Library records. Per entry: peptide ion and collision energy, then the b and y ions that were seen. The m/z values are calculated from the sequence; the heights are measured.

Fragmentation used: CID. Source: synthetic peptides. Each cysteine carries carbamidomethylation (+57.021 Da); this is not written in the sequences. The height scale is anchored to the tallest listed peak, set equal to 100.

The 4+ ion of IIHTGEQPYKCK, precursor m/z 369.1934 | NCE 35
348.181 = 2.9 (y5++)
364.234 = 1.4 (b3)
390.206 = 1.4 (b7++)
412.210 = 2.9 (y6++)
416.533 = 14.5 (y10+++)
435.238 = 1.4 (y3)
443.220 = 2.9 (b11+++)
454.227 = 100.0 (y11+++)
505.242 = 7.2 (y8++)
555.766 = 14.5 (y9++)

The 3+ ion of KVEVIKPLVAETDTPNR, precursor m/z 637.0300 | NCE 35
228.171 = 3.0 (b2)
357.213 = 5.0 (b3)
386.215 = 17.0 (y3)
397.760 = 1.0 (b7++)
452.212 = 2.0 (y8++)
454.302 = 3.0 (b8++)
456.282 = 7.0 (b4)
487.262 = 64.0 (y4)
503.837 = 7.0 (b9++)
539.355 = 7.0 (b10++)
569.366 = 49.0 (b5)
602.289 = 26.0 (y5)
603.876 = 14.0 (b11++)
606.815 = 9.0 (y11++)
654.400 = 5.0 (b12++)
670.862 = 13.0 (y12++)
697.461 = 10.0 (b6)
703.337 = 51.0 (y6)
711.914 = 50.0 (b13++)
727.404 = 12.0 (y13++)
762.438 = 8.0 (b14++)
776.938 = 16.0 (y14++)
794.513 = 1.0 (b7)
832.380 = 56.0 (y7)
841.460 = 85.0 (y15++)
867.985 = 3.0 (b16++)
890.994 = 100.0 (y16++)
903.417 = 41.0 (y8)
907.598 = 3.0 (b8)
1002.485 = 11.0 (y9)
1006.666 = 5.0 (b9)
1077.703 = 2.0 (b10)
1115.569 = 2.0 (y10)
1212.622 = 18.0 (y11)

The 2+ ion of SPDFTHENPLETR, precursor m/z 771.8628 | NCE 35
276.167 = 22.0 (y2)
300.119 = 11.0 (b3)
405.209 = 7.0 (y3)
429.719 = 3.0 (y7++)
447.187 = 7.0 (b4)
464.693 = 1.0 (b8++)
498.249 = 31.0 (y8++)
513.220 = 15.0 (b9++)
518.293 = 4.0 (y4)
548.235 = 17.0 (b5)
569.762 = 2.0 (b10++)
615.346 = 57.0 (y5)
622.307 = 87.0 (y10++)
634.283 = 2.0 (b11++)
679.820 = 100.0 (y11++)
684.807 = 3.0 (b12++)
685.294 = 14.0 (b6)
728.347 = 24.0 (y12++)
729.389 = 78.0 (y6)
814.337 = 27.0 (b7)
858.432 = 70.0 (y7)
928.380 = 24.0 (b8)
995.490 = 85.0 (y8)
1025.432 = 2.0 (b9)
1096.538 = 47.0 (y9)
1138.516 = 8.0 (b10)
1243.607 = 17.0 (y10)
1267.559 = 28.0 (b11)
1358.634 = 6.0 (y11)
1368.607 = 9.0 (b12)